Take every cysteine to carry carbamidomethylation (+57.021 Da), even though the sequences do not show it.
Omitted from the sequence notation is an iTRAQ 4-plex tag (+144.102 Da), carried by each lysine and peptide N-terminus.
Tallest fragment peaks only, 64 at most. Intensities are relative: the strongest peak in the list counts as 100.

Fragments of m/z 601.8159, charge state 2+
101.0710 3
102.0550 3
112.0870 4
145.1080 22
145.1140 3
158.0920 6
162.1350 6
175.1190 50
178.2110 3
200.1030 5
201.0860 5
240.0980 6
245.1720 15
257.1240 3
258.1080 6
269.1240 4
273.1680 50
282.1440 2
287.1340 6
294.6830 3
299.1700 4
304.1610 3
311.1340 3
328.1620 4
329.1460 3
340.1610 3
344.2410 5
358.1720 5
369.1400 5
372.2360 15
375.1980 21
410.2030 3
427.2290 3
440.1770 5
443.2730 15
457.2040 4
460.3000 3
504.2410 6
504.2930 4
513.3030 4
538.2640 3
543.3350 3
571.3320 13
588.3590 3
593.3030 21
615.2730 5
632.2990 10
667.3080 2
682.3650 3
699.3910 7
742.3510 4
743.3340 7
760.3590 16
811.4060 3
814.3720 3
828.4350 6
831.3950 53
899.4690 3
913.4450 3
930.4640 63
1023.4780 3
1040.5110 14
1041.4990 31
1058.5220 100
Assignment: QVAQQEAER (99%)
Formula: C46[13C]3H83N16[15N]O18 | Monoisotopic mass: 1201.6173 Da | Mass error: -0.0 ppm | Backbone bonds with an ion: 8 of 8 | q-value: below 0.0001 | Precursor neutral mass: 1201.617 Da | Residues whose order the peaks leave open: none
Ions assigned:
m/z 930.4640: y8
m/z 831.3950: y7
m/z 273.1680: b1
m/z 175.1190: y1
m/z 145.1080: tag ion
m/z 593.3030: parent-NH3²⁺
m/z 375.1980: y3
m/z 760.3590: y6
m/z 245.1720: a1
m/z 443.2730: b3
m/z 372.2360: b2
m/z 571.3320: b4
m/z 632.2990: y5
m/z 699.3910: b5
m/z 743.3340: y6-NH3
m/z 158.0920: y1-NH3
m/z 828.4350: b6
m/z 504.2410: y4
m/z 258.1080: internal QE
m/z 240.0980: internal QE-H2O
m/z 287.1340: y2-NH3
m/z 344.2410: a2
m/z 615.2730: y5-NH3
m/z 200.1030: internal AQ
m/z 201.0860: internal EA
m/z 358.1720: y3-NH3
m/z 457.2040: internal AQQE
m/z 299.1700: internal VAQ
m/z 742.3510: y6-H2O
m/z 112.0870: imm R-NH3
m/z 328.1620: internal AQQ
m/z 329.1460: internal QEA
m/z 304.1610: y2
m/z 101.0710: imm Q
m/z 811.4060: b6-NH3
m/z 899.4690: b7
m/z 543.3350: a4
m/z 427.2290: internal VAQQ
m/z 311.1340: internal QEA-H2O
m/z 682.3650: b5-NH3
m/z 913.4450: y8-NH3
m/z 257.1240: internal QQ
m/z 814.3720: y7-NH3
m/z 102.0550: imm E

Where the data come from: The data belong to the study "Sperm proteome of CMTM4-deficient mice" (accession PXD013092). The sample material stems from Mus musculus. Sample conditions: material: sperm; itraq mix: Cmtm4 knockout and wild type. Peptides were produced with trypsin as the protease. Acquisition instrument: Q Exactive.